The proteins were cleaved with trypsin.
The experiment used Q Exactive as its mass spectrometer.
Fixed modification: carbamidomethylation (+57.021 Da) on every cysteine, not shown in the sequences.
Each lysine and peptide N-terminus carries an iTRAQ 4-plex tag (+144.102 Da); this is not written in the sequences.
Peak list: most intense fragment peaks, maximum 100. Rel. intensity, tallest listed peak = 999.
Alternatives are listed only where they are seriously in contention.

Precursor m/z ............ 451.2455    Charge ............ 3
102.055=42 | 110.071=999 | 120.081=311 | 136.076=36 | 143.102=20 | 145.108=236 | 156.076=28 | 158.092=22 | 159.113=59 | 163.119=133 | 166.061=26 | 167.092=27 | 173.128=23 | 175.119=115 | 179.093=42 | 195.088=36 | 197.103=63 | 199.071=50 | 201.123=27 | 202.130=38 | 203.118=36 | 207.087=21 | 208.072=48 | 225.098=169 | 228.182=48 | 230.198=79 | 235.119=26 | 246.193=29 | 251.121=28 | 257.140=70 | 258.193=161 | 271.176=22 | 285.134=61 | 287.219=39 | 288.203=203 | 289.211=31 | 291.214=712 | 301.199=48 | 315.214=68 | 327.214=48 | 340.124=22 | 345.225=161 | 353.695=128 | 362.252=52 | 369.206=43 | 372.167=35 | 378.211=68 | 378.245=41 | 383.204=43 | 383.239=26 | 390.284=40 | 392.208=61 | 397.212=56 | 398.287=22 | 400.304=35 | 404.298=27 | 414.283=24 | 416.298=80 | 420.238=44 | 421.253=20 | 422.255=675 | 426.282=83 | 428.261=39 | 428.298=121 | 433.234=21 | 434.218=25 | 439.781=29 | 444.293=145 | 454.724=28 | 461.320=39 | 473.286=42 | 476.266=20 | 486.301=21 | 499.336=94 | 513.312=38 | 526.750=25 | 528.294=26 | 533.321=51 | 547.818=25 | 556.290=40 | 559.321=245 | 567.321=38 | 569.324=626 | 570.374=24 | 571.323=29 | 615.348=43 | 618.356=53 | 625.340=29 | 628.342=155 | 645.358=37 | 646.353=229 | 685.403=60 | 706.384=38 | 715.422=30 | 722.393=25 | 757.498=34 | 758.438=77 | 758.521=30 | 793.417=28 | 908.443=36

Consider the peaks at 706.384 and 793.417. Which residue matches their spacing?
Gap of 87.033 observed, consistent with residue mass 87.032 for serine (S).

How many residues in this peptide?
It has 9 residues.

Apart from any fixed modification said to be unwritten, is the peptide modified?
Yes, this peptide has deamidation on N4.

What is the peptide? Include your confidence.
LSVN[+0.9840]SHFMK
Posterior probability: 99%

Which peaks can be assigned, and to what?
110.071  imm(H)
291.214  y1
422.255  y2
569.324  y3
120.081  imm(F)
559.321  b4
145.108  whole tag
646.353  b5
225.098  int SH
345.225  b2
258.193  b1
628.342  b5-H2O
444.293  b3
353.695  y4++
426.282  b3-H2O
416.298  a3
230.198  a1
257.140  int HF-CO
197.103  int SH-CO
285.134  int HF
392.208  b6++
397.212  y5++
618.356  a5
327.214  b2-H2O
383.204  b6-H2O++
706.384  y4
203.118  y2-NH3++
908.443  y6
372.167  int SHF
454.724  y6++
793.417  y5
340.124  int N[+0.9840]SH
207.087  int SH-H2O

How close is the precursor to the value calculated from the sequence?
Computed m/z 451.2476, giving -4.6 ppm error.

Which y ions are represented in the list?
y1, y2, y3, y4, y5 and y6.

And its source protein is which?
Acyl carrier protein, mitochondrial (Ndufab1, Q9CR21), residues 98 to 106.